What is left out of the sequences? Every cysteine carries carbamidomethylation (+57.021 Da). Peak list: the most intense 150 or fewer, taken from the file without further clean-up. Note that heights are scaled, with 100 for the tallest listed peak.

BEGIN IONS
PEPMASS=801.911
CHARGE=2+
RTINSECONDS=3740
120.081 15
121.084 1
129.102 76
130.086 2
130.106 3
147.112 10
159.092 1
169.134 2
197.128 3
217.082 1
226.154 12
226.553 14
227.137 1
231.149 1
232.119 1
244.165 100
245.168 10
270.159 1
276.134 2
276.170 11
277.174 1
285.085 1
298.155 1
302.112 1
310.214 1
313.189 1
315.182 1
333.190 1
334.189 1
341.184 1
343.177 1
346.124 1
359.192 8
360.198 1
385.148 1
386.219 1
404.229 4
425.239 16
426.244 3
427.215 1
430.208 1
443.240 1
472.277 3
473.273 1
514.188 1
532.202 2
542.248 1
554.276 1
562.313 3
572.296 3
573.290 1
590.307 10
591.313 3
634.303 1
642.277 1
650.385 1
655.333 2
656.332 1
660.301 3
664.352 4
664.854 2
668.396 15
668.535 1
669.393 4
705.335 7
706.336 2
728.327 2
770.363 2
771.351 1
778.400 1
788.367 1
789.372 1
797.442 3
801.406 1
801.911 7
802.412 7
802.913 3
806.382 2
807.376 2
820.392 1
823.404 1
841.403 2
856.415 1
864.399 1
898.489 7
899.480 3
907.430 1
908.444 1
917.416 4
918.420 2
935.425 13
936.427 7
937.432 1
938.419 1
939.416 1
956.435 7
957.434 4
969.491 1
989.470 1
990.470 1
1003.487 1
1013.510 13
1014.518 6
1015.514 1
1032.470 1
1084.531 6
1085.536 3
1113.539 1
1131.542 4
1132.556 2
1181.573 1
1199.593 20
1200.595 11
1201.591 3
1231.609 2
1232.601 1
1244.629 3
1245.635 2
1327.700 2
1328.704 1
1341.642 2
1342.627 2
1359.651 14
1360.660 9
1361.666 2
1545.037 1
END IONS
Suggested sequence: AGFKWDTEPVIDPK
Probability: 99%
Lower-ranked matches: n/a
Modifications: none
Elemental formula: C75H111N17O22
Calculated mass: 1601.8090 Da
Matched intensity: 86%
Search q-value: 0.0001
Protein match: ABC-type dipeptide transport system, periplasmic component (Ferpe_1462, H9UDD8)
Protein positions: 402-415
Taxon: Fervidobacterium pennivorans
Precursor neutral mass: 1601.807 Da
Order not shown by the fragments: A1-F3
Annotation: y2 at 244.165 | y1-H2O at 129.102 | y10 at 1199.593 | internal PVID at 425.239 | Imm-F at 120.081 | y6 at 668.396 | b12 at 1359.651 | b8 at 935.425 | y9 at 1013.510 | y2-H2O at 226.154 | internal FK at 276.170 | y10 isotope at 1200.595 | y1 at 147.112 | y2 isotope at 245.168 | b5 at 590.307 | b12 isotope at 1360.660 | y3 at 359.192 | precursor^2+ isotope at 802.412 | b6 at 705.335 | precursor^2+ at 801.911 | b8 isotope at 936.427 | y8 at 898.489 | y9 isotope at 1014.518 | b10 at 1131.542 | y6 isotope at 669.393 | b8-H2O at 917.416 | b4 at 404.229 | y11^2+ at 664.352 | y1-H2O isotope at 130.106 | b5 isotope at 591.313 | a5 at 562.313 | y4 at 472.277 | b5-H2O at 572.296 | b11 at 1244.629 | internal PV at 197.128 | internal PVID isotope at 426.244 | precursor^2+ 2nd isotope at 802.913 | y7 at 797.442 | y10 2nd isotope at 1201.591 | b3 at 276.134 | b8-H2O isotope at 918.420 | b7 at 806.382 | b6 isotope at 706.336 | internal WDTE at 532.202 | y11^2+ isotope at 664.854 | internal PV-CO at 169.134 | b12 2nd isotope at 1361.666 | b12-NH3 at 1342.627 | b12-H2O at 1341.642 | b11 isotope at 1245.635 | y1-NH3 at 130.086 | internal PVI at 310.214 | Imm-W at 159.092 | internal FK isotope at 277.174 | b8 2nd isotope at 937.432 | b9 at 1032.470 | y3 isotope at 360.198 | b7-H2O at 788.367 | internal KWD at 430.208 | Imm-F isotope at 121.084 | a8 at 907.430 | b10-H2O at 1113.539 | internal GFK at 333.190 | b4-H2O at 386.219 | y9 2nd isotope at 1015.514 | b7-H2O isotope at 789.372 | internal DTE at 346.124 | y2-NH3 at 227.137 | y10-H2O at 1181.573 | internal KW at 315.182 | internal DT at 217.082 | internal WD at 302.112 | y3-H2O at 341.184 | internal TEPV at 427.215 | y6-H2O at 650.385

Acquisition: The sample was prepared from Fervidobacterium pennivorans DSM 9078. Recorded for this sample: strain: DSM 9078; genome: CP003260. Digestion: trypsin. Measured on Orbitrap Exploris 480.